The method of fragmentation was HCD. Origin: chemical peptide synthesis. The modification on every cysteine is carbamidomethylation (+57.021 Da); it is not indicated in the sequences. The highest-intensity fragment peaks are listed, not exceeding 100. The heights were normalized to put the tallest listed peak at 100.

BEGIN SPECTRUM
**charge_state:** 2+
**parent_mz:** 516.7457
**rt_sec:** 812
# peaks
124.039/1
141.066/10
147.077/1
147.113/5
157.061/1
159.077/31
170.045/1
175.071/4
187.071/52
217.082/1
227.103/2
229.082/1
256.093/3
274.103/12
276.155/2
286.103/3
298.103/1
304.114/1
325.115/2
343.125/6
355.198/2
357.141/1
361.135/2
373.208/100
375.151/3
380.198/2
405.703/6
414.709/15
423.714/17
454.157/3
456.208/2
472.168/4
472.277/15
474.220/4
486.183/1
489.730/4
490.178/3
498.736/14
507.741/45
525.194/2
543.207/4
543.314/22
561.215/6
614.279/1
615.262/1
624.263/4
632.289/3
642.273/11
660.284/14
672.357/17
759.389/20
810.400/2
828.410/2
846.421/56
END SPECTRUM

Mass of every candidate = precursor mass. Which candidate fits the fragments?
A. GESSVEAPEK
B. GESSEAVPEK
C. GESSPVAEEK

Answer: B
Matches (b and y ions) = 12 for A, 16 for B and 10 for C.

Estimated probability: 0.99
What each peak is:
147.08: int SS-CO
147.11: y1
157.06: int SS-H2O
159.08: a2
175.07: int SS
187.07: b2
217.08: int ES
227.10: int PE
256.09: b3-H2O
274.10: b3
276.16: y2
286.10: int ESS-H2O
304.11: int ESS
343.13: b4-H2O
355.20: y3-H2O
361.14: b4
373.21: y3
375.15: int SSEA
380.20: y7²⁺
414.71: y8-H2O²⁺
423.71: y8²⁺
472.17: b5-H2O
472.28: y4
490.18: b5
507.74: prec-H2O²⁺
543.21: b6-H2O
543.31: y5
561.22: b6
632.29: a7
642.27: b7-H2O
660.28: b7
672.36: y6
759.39: y7
828.41: y8-H2O
846.42: y8